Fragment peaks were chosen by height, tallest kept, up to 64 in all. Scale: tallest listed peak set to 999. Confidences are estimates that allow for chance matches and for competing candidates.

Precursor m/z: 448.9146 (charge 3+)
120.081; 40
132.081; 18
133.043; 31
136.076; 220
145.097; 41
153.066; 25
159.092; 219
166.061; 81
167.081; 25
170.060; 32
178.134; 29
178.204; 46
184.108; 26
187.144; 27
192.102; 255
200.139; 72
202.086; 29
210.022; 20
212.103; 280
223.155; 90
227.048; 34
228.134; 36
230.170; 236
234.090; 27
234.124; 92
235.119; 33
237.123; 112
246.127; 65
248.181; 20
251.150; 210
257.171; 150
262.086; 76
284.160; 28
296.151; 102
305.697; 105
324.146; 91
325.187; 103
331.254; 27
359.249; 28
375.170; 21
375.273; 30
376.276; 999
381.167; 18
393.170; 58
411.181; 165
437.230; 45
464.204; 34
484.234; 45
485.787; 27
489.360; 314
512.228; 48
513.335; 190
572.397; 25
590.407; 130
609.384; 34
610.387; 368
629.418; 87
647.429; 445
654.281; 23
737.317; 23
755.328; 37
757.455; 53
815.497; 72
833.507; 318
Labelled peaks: 376.276 [y1] | 489.360 [y2] | 590.407 [y3] | 647.429 [y4] | 833.507 [y5] | 485.787 [y6^2] | 262.086 [b2] | 375.170 [b3] | 512.228 [b4] | 755.328 [b6] | 359.249 [y1-NH3] | 572.397 [y3-H2O] | 629.418 [y4-H2O] | 815.497 [y5-H2O] | 737.317 [b6-H2O] | 234.090 [a2] | 484.234 [a4] | 223.155 [int. LH-CO] | 251.150 [int. LH] | 296.151 [int. HW-CO] | 324.146 [int. HW] | 381.167 [int. HWG] | 411.181 [int. C[Carbamidomethyl]LH] | 437.230 [int. LHW] | 133.043 [imm(C(cam))] | 159.092 [imm(W)] | 230.170 [cleaved tag]
Peptide call: TC[Carbamidomethyl]LHWGTLK[TMT6plex] (prob. 99%)
Modifications: carbamidomethylation on C2 and a TMT 6/10/11-plex tag on K9; Molecular formula: C58[13C]4H98N15[15N]O15S; Mass error: -0.2 ppm; Intensity explained: 58%; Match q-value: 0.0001; Order not fixed by the main ion series: T1-C2

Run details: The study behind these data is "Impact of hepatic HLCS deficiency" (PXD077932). The origin of the sample is Mus musculus. Enzyme used for proteolysis: trypsin. The spectra come from Orbitrap Fusion Lumos, and fragmentation was by HCD.